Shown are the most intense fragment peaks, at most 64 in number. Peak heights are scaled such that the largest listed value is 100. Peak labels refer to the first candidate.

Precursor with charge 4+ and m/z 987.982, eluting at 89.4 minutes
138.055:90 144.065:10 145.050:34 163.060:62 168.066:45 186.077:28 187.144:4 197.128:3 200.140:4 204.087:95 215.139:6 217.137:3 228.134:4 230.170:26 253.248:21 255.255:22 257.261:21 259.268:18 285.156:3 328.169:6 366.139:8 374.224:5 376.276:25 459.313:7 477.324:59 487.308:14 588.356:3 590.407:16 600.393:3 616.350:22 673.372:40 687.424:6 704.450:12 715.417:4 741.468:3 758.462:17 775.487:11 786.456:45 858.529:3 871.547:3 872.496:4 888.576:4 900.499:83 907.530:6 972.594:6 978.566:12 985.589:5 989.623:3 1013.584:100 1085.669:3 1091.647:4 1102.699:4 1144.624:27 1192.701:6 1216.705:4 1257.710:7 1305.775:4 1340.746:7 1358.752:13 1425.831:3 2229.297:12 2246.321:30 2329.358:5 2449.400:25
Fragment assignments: 376.276 (y1 +K[TMT6plex]); 477.324 (y2 +T); 590.407 (y3 +I); 704.450 (y4 +N); 775.487 (y5 +A); 888.576 (y6 +L); 989.623 (y7 +T); 1102.699 (y8 +L); 374.224 (b2 +[TMT6plex]-SG); 487.308 (b3 +L); 616.350 (b4 +E); 673.372 (b5 +G); 786.456 (b6 +L); 900.499 (b7 +N); 1013.584 (b8 +L); 1144.624 (b9 +M); 1257.710 (b10 +L); 1358.752 (b11 +T); 687.424 (y4-NH3); 758.462 (y5-NH3); 871.547 (y6-NH3); 972.594 (y7-NH3); 1085.669 (y8-NH3); 1340.746 (b11-H2O); 459.313 (a3); 588.356 (a4); 985.589 (a8); 138.055 (oxonium HexNAc fragment); 144.065 (oxonium HexNAc fragment); 168.066 (oxonium HexNAc-2H2O); 186.077 (oxonium HexNAc-H2O); 204.087 (oxonium HexNAc); 366.139 (oxonium HexHexNAc); 2246.321 (Y0); 2449.400 (Y1); 187.144 (LT-CO internal); 197.128 (LT-H2O internal); 200.140 (LN-CO internal); 215.139 (LT internal); 228.134 (LN internal); 285.156 (GLN internal); 230.170 (tag ion)
Peptide: [TMT6plex]-SGLEGLNLMLTLAN[Glycan:HexNAc2Hex8]ITK[TMT6plex]
Match probability: 90%
Modifications: a TMT 6/10/11-plex tag on the N-terminus, an N-glycan of composition HexNAc2Hex8 on N14 and a TMT 6/10/11-plex tag on K17
Molecular formula: C158[13C]8H284N24[15N]2O79S
Monoisotopic mass: 3947.8935 Da
Matched intensity: 78%
From protein: p54 protein (p54, O49927)
Protein positions: 317-333
Observed mass: 3947.899 Da
Residues the ladder does not order: S1-G2

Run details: Source species: Lathyrus oleraceus subsp. oleraceus. Conditions of this sample: material: seed protein isolate. Proteins were digested with trypsin. Acquired on Q Exactive.